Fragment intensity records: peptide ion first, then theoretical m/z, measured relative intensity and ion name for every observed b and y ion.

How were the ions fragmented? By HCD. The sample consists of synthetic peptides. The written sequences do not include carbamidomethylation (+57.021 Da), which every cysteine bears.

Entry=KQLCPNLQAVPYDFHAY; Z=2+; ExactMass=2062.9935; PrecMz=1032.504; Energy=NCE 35
#mz abundance assignment
1534.733 30 y13
1323.637 20 y11
1210.553 20 y10
1152.619 410 b10
1082.494 70 y9
1053.551 180 b9
1011.457 100 y8
982.514 80 b8
941.967 20 b16(2+)
912.389 999 y7
906.448 70 b15(2+)
854.455 110 b7
815.336 40 y6
741.371 90 b6
652.273 120 y5
627.328 20 b5
625.340 10 b11(2+)
576.813 10 b10(2+)
537.246 320 y4
530.276 370 b4
527.279 90 b9(2+)
491.761 40 b8(2+)
390.177 909 y3
370.245 250 b3
257.161 160 b2
253.118 40 y2
182.081 30 y1
$$$$

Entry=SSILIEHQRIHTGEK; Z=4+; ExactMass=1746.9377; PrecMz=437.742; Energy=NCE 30
#mz abundance assignment
1105.586 10 y9
968.527 40 y8
840.469 30 y7
730.902 679 y12(2+)
674.360 999 y11(2+)
617.818 689 y10(2+)
571.283 60 y5
554.309 70 y14(3+)
553.297 430 y9(2+)
525.298 60 y13(3+)
487.604 400 y12(3+)
484.767 80 y8(2+)
449.909 230 y11(3+)
434.225 150 y4
420.738 20 y7(2+)
412.214 30 y10(3+)
369.200 60 y9(3+)
333.177 70 y3
288.155 20 b3
276.155 20 y2
175.071 200 b2
147.113 100 y1
$$$$

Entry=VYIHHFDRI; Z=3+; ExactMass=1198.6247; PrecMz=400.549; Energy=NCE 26
#mz abundance assignment
824.416 170 y6
687.357 659 y5
550.785 999 y8(2+)
550.298 260 y4
469.254 450 y7(2+)
412.712 909 y6(2+)
403.230 50 y3
344.182 210 y5(2+)
288.203 70 y2
263.139 80 b2
132.102 30 y1
$$$$

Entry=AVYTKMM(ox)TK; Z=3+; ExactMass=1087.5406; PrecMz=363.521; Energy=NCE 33
#mz abundance assignment
755.379 446 y6
654.331 680 y5
526.236 999 y4
459.725 128 y7(2+)
395.196 393 y3
378.193 287 y6(2+)
327.669 149 y5(2+)
248.160 383 y2
171.113 361 b2
147.113 595 y1
$$$$

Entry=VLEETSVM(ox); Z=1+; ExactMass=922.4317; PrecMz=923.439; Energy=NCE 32
#mz abundance assignment
711.287 20 y6
659.325 70 b6
582.244 40 y5
572.293 80 b5
471.245 280 b4
453.201 300 y4
352.154 200 y3
342.202 350 b3
265.122 659 y2
213.160 490 b2
166.053 999 y1
$$$$

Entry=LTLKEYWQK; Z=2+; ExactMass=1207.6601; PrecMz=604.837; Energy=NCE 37
#mz abundance assignment
1095.583 140 y8
994.536 420 y7
934.503 80 b7
881.452 999 y6
753.357 829 y5
748.424 260 b6
624.314 619 y4
585.361 240 b5
548.295 210 y8(2+)
497.771 140 y7(2+)
461.251 549 y3
456.318 50 b4
441.229 350 y6(2+)
275.171 380 y2
215.139 729 b2
147.113 649 y1
$$$$

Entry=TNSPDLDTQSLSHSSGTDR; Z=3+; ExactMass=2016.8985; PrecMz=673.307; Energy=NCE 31
#mz abundance assignment
1390.619 100 y13
1275.592 100 y12
1174.545 130 y11
1046.486 340 y10
959.454 120 y9
901.911 360 y17(2+)
858.395 799 y16(2+)
846.370 500 y8
809.869 360 y15(2+)
759.338 250 y7
752.355 400 y14(2+)
695.813 440 y13(2+)
638.300 370 y12(2+)
622.279 380 y6
587.776 60 y11(2+)
535.247 150 y5
523.747 90 y10(2+)
448.215 80 y4
423.689 90 y8(2+)
380.173 60 y7(2+)
303.130 350 b3
216.098 999 b2
175.119 410 y1
$$$$

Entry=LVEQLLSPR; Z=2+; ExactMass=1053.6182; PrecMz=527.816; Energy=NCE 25
#mz abundance assignment
941.541 90 y8
842.473 999 y7
783.461 20 b7
713.430 310 y6
696.429 90 b6
585.372 320 y5
583.345 180 b5
472.288 500 y4
471.274 60 y8(2+)
470.261 130 b4
421.740 150 y7(2+)
359.204 689 y3
357.219 20 y6(2+)
342.202 110 b3
293.190 10 y5(2+)
272.172 190 y2
213.160 539 b2
175.119 10 y1
$$$$

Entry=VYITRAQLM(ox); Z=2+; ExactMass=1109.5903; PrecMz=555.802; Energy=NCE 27
#mz abundance assignment
1011.529 170 y8
945.552 180 b8
848.466 999 y7
832.468 220 b7
735.382 509 y6
704.409 40 b6
634.334 80 y5
633.372 60 b5
506.268 60 y8(2+)
478.233 20 y4
477.271 10 b4
424.737 80 y7(2+)
416.737 20 b7(2+)
407.196 10 y3
376.223 40 b3
279.137 200 y2
263.139 519 b2
166.053 270 y1
$$$$

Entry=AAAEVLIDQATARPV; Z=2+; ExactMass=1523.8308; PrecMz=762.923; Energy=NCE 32
#mz abundance assignment
1382.764 30 y13
1311.727 150 y12
1310.706 210 b13
1182.684 290 y11
1083.616 929 y10
982.520 20 b10
970.532 949 y9
911.483 20 b9
857.448 999 y8
783.425 20 b8
742.421 500 y7
668.398 60 b7
614.362 280 y6
555.314 360 b6
543.325 330 y5
542.311 10 y10(2+)
442.277 120 y4
442.230 500 b5
371.240 230 y3
343.161 799 b4
215.139 629 y2
214.119 420 b3
143.081 300 b2
$$$$